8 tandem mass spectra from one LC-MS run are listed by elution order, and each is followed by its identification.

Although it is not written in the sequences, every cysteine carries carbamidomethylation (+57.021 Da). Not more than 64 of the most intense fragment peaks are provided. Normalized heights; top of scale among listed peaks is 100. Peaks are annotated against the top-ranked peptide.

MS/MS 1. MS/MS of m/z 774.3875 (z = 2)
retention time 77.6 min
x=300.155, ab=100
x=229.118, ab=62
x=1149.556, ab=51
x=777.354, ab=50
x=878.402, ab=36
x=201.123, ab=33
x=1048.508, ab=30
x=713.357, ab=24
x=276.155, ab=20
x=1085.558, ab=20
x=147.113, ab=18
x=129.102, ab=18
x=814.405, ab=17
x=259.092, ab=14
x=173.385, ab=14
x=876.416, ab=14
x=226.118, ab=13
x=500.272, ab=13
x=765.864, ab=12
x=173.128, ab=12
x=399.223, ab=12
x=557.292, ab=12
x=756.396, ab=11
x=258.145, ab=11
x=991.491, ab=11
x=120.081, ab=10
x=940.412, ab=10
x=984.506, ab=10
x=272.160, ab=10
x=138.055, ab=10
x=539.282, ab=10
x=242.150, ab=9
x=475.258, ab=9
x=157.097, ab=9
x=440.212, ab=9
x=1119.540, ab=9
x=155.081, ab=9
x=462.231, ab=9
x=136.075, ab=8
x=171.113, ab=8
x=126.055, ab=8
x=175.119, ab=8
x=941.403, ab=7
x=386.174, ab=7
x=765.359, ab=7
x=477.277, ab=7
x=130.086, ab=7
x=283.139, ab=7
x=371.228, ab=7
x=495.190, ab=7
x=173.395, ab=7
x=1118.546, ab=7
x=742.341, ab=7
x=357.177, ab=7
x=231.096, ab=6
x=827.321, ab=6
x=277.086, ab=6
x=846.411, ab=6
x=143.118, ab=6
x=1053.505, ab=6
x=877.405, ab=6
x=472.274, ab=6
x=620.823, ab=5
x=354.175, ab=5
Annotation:
y1-H2O+ 129.102
y1-NH3+ 130.086
AV-CO internal 143.118
y1+ 147.113
AV internal 171.113
a2+ 201.123
b2+ 229.118
VTG internal 258.145
a3+ 272.160
b3+ 300.155
a4+ 371.228
b4+ 399.223
y5+ 462.231
a5+ 472.274
b5+ 500.272
b6-H2O+ 539.282
b6+ 557.292
y8-CH4SO+ 713.357
y8+ 777.354
y9-CH4SO+ 814.405
y9+ 878.402
y11-CH4SO+ 984.506
y10+ 991.491
y11+ 1048.508
y12-CH4SO+ 1085.558
y12+ 1149.556
ID: DLAVTGITPM(ox)ASNGGK, 0.99
Mass error: -3.7 ppm
Matched intensity: 64%
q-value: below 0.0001
Measured neutral mass: 1546.760 Da

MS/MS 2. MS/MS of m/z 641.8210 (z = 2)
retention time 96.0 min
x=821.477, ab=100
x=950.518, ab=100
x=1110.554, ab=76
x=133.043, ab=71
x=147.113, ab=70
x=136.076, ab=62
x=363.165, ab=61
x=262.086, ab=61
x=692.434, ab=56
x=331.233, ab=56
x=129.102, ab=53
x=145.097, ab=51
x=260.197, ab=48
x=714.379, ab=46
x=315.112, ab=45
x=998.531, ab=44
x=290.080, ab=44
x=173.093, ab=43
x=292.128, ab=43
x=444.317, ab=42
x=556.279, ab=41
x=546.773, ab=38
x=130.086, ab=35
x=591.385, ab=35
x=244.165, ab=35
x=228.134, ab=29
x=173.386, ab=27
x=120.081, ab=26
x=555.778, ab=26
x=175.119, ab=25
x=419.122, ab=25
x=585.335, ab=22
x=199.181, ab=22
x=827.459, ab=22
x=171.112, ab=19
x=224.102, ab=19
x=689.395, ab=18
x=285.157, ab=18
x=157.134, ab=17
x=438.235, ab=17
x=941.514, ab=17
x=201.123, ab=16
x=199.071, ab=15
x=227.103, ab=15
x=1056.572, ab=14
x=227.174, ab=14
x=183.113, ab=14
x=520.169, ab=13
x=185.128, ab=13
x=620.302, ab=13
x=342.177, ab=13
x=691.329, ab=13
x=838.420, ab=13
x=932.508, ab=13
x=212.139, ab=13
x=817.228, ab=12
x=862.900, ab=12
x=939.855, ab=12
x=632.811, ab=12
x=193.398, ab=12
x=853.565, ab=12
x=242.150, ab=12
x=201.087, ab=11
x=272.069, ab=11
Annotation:
immonium F 120.081
y1-H2O+ 129.102
y1-NH3+ 130.086
immonium C(cam) 133.043
a2+ 145.097
y1+ 147.113
LA-CO internal 157.134
b2+ 173.093
LA internal 185.128
y2+ 260.197
TC internal 262.086
CE-H2O internal 272.069
CE internal 290.080
b3-H2O+ 315.112
y3+ 331.233
CEE internal 419.122
y4+ 444.317
TCEE internal 520.169
y9-H2O++ 546.773
y9++ 555.778
y5+ 591.385
precursor-H2O++ 632.811
y6+ 692.434
y7+ 821.477
y8-H2O+ 932.508
y8+ 950.518
y9+ 1110.554
ID: ATCEETFLAIK, 0.99
Mass error: -0.0 ppm
Matched intensity: 59%
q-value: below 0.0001
Measured neutral mass: 1281.627 Da

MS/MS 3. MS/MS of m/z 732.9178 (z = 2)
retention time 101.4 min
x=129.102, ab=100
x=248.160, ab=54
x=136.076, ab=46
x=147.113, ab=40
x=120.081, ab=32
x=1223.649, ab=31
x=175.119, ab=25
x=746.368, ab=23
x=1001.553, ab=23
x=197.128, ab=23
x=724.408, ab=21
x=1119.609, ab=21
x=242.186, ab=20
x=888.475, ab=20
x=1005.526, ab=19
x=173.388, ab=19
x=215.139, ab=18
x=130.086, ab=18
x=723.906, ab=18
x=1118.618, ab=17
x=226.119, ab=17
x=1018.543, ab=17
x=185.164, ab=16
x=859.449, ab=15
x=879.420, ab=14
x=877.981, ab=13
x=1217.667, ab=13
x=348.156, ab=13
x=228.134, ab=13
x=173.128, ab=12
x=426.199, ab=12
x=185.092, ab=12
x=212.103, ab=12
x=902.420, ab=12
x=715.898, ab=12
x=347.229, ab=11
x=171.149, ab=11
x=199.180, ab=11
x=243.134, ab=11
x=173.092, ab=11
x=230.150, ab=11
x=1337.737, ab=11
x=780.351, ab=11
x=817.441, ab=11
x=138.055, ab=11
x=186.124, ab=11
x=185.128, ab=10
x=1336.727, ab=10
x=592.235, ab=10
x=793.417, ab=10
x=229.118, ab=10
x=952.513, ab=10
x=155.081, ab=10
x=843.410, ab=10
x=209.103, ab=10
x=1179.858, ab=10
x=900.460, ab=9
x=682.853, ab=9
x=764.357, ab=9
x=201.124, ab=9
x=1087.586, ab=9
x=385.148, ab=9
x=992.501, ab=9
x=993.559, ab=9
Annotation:
y1-H2O+ 129.102
y1-NH3+ 130.086
immonium Y 136.076
y1+ 147.113
y2-H2O+ 230.150
b2+ 242.186
y2+ 248.160
y3+ 347.229
precursor-H2O++ 723.906
precursor-NH3++ 724.408
b6-NH3+ 746.368
b7-NH3+ 859.449
y8+ 993.559
b8+ 1005.526
b9+ 1118.618
b10+ 1217.667
y10+ 1223.649
y11+ 1336.727
y11+ iso1 1337.737
ID: KLTEQYLELVTK, 0.99
Mass error: -1.7 ppm
Matched intensity: 45%
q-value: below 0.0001
Measured neutral mass: 1463.821 Da

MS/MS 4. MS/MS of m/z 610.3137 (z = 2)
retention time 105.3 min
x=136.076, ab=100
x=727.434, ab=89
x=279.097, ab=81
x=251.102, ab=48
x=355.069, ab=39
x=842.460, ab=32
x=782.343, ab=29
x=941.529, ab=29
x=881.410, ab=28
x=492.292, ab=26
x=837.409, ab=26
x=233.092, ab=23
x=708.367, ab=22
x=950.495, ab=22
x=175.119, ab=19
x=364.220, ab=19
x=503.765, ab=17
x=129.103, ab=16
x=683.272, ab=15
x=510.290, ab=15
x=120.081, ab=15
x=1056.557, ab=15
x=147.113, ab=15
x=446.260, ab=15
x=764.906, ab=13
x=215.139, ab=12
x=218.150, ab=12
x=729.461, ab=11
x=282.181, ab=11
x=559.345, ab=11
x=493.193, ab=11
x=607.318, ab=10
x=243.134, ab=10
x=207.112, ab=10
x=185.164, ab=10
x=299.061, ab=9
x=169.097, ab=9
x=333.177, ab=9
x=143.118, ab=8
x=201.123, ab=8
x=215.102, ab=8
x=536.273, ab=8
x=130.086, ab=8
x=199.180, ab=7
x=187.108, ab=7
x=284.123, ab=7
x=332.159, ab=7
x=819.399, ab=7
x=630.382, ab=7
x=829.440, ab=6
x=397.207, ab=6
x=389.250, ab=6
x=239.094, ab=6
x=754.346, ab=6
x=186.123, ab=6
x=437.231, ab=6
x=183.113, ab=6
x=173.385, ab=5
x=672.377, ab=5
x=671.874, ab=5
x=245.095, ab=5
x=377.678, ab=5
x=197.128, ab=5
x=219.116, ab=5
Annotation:
y1-H2O+ 129.103
y1-NH3+ 130.086
immonium Y 136.076
y1+ 147.113
PA internal 169.097
DV-CO internal 187.108
y2-NH3+ 201.123
DV internal 215.102
y2+ 218.150
a2+ 251.102
b2+ 279.097
PAL internal 282.181
DPA internal 284.123
y3+ 333.177
y7++ 364.220
DPAL internal 397.207
y4+ 446.260
b4+ 493.193
PALLD internal 510.290
y5+ 559.345
y6+ 630.382
y7+ 727.434
y8+ 842.460
y9+ 941.529
y10+ 1056.557
ID: YDVDPALLDAK, 0.99
Mass error: -0.3 ppm
Matched intensity: 55%
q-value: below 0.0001
Measured neutral mass: 1218.613 Da
Apparently also in the isolation window: ASQHGSDVVIETDFGLR (3+), giving y1+ 175.119, y4+ 492.292, y5+ 607.318, b7+ 683.272, y6+ 708.367, b8+ 782.343, y7+ 837.409, b9+ 881.410, y8+ 950.495

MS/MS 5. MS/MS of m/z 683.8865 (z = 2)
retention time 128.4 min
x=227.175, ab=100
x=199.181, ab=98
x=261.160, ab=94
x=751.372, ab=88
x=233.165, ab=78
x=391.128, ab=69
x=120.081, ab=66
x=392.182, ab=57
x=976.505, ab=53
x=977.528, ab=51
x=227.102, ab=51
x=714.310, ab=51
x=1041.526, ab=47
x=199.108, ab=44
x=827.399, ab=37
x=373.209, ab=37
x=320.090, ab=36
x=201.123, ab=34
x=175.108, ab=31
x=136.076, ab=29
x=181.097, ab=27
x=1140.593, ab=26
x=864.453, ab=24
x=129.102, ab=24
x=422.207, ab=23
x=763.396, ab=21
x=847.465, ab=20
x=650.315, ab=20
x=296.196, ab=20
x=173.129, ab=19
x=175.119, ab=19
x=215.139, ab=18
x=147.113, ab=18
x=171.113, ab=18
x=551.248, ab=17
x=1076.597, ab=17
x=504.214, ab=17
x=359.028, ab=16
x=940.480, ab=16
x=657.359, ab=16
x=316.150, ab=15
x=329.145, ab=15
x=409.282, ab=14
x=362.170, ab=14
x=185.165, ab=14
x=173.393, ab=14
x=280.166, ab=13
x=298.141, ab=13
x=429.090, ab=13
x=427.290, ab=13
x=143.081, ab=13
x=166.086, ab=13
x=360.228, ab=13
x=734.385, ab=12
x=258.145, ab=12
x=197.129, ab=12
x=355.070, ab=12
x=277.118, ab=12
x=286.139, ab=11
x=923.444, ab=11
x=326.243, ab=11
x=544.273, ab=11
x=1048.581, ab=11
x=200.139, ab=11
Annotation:
y1-H2O+ 129.102
immonium Y 136.076
y1+ 147.113
a2+ 199.181
b2+ 227.175
y2-NH3+ 258.145
b3+ 326.243
b4-H2O+ 409.282
y3+ 422.207
b4+ 427.290
y4+ 551.248
y5-CH4SO+ 650.315
y5+ 714.310
y6-CH4SO+ 763.396
y6+ 827.399
y7-NH3+ 923.444
y7+ 940.480
y8-CH4SO+ 977.528
y8+ 1041.526
y9-CH4SO+ 1076.597
y9+ 1140.593
ID: ILVTLIYEM(ox)QK, 0.99
Mass error: +0.5 ppm
Matched intensity: 36%
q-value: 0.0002
Measured neutral mass: 1365.758 Da
Apparently also in the isolation window: KGNTYGLIEPEF (2+), giving y1+ 166.086, y3+ 392.182, b7+ 734.385, b8+ 847.465, b9+ 976.505

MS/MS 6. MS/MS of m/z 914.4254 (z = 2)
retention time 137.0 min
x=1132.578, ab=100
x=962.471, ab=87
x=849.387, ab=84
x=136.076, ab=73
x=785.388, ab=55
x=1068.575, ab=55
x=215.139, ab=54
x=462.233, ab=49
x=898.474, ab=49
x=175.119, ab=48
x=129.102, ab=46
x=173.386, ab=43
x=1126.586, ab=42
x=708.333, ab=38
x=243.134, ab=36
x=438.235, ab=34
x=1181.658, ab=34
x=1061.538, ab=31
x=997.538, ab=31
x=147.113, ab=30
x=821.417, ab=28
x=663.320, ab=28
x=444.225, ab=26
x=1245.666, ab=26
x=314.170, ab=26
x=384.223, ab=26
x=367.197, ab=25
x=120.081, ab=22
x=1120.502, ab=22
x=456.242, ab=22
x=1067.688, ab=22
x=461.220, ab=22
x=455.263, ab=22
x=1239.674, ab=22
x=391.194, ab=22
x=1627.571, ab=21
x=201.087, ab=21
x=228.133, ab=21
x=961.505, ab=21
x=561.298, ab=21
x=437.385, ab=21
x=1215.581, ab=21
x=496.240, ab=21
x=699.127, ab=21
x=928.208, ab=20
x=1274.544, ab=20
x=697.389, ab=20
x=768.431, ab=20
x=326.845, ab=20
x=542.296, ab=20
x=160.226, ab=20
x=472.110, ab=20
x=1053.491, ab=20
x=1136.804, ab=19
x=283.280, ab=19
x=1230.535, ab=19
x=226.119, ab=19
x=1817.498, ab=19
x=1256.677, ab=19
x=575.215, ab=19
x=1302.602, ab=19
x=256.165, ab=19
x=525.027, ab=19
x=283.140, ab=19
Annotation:
immonium Y 136.076
y1+ 175.119
a2+ 215.139
b2+ 243.134
y3+ 391.194
y4+ 462.233
y5+ 561.298
y6+ 708.333
y7+ 821.417
ID: EIYDNGDSLIM(ox)VATDR, 0.90
Mass error: +0.3 ppm
Matched intensity: 19%
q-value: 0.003
Measured neutral mass: 1826.836 Da

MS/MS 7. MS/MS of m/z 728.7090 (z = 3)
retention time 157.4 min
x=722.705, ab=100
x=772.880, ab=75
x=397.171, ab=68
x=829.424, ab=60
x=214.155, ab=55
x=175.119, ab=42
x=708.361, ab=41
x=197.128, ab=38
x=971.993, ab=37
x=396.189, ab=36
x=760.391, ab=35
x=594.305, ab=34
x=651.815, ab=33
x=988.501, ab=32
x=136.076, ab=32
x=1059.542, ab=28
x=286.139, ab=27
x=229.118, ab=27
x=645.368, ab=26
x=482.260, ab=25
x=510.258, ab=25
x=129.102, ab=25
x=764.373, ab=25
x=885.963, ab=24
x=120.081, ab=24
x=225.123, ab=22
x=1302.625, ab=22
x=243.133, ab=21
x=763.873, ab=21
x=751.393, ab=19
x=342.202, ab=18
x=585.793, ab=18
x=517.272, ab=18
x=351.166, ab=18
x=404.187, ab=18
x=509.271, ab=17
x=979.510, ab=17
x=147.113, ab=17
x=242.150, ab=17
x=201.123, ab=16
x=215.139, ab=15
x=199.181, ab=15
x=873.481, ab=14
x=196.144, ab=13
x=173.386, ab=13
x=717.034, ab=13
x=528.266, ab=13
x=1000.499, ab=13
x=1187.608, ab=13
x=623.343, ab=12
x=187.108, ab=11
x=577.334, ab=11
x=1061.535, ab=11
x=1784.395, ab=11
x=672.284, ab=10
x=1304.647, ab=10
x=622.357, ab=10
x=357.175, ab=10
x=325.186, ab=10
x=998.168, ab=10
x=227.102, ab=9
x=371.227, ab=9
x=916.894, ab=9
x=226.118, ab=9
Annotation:
y1+ 175.119
DI-CO internal 201.123
a2+ 214.155
IE-CO internal 215.139
b2-NH3+ 225.123
DI internal 229.118
b2+ 242.150
IE internal 243.133
LGD internal 286.139
DII internal 342.202
IDQ internal 357.175
b4-H2O+ 396.189
b4-NH3+ 397.171
y3+ 404.187
b5-H2O+ 509.271
b5-NH3+ 510.258
y4+ 517.272
y10-NH3++ 585.793
y10++ 594.305
b6-H2O+ 622.357
b6-NH3+ 623.343
y5+ 645.368
y11++ 651.815
y12++ 708.361
precursor-H2O+++ 722.705
b7-H2O+ 751.393
y6+ 760.391
y13-H2O++ 763.873
y13-NH3++ 764.373
y13++ 772.880
y14++ 829.424
y7+ 873.481
y15++ 885.963
y17++ 971.993
b9-H2O+ 979.510
y8+ 988.501
y9+ 1059.542
y10+ 1187.608
y11+ 1302.625
ID: QLGDIIEIDQADIDKLNDR, 0.99
Mass error: -0.8 ppm
Matched intensity: 75%
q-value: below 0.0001
Measured neutral mass: 2183.105 Da

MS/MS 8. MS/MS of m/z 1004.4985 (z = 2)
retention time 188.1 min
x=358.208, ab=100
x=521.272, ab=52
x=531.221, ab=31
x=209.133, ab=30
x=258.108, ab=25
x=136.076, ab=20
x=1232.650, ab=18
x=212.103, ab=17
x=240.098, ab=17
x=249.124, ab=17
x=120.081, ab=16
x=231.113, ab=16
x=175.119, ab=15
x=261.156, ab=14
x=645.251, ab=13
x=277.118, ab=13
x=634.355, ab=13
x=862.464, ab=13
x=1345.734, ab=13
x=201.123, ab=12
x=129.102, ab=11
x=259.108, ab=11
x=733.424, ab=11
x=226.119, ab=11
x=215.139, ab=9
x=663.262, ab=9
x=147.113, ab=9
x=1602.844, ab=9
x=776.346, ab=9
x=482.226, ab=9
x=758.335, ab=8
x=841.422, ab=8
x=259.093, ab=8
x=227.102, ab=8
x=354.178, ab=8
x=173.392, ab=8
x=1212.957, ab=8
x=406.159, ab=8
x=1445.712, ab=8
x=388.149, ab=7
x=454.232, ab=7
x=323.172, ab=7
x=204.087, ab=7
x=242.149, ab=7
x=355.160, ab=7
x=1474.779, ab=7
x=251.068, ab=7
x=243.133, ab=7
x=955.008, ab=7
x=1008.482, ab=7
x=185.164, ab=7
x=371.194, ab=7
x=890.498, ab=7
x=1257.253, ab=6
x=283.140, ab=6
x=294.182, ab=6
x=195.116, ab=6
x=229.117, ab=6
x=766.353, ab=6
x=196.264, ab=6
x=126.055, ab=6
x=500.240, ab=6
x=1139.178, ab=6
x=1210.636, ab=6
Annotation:
immonium F 120.081
y1-H2O+ 129.102
immonium Y 136.076
y1+ 147.113
EV-CO internal 201.123
PN internal 212.103
EI-CO internal 215.139
EV internal 229.117
EQ-H2O internal 240.098
QL internal 242.149
EI internal 243.133
a2+ 249.124
EQ internal 258.108
b2-H2O+ 259.108
y2+ 261.156
b2+ 277.118
y3+ 358.208
QEI internal 371.194
b3-H2O+ 388.149
b3+ 406.159
y4+ 521.272
y5+ 634.355
b5-H2O+ 645.251
b5+ 663.262
y6+ 733.424
b6-H2O+ 758.335
b6+ 776.346
y7+ 862.464
y10+ 1232.650
y11+ 1345.734
y12+ 1474.779
y13+ 1602.844
ID: EFEQEIEQLEVLYPNK, 0.99
Mass error: -0.6 ppm
Matched intensity: 64%
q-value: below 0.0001
Measured neutral mass: 2006.982 Da

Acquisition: Recorded for this sample: organism: human gut microbiota; material: fecal microbes (stool). Protease used: trypsin. The measurements used Orbitrap Fusion as the mass spectrometer and HCD for fragmentation.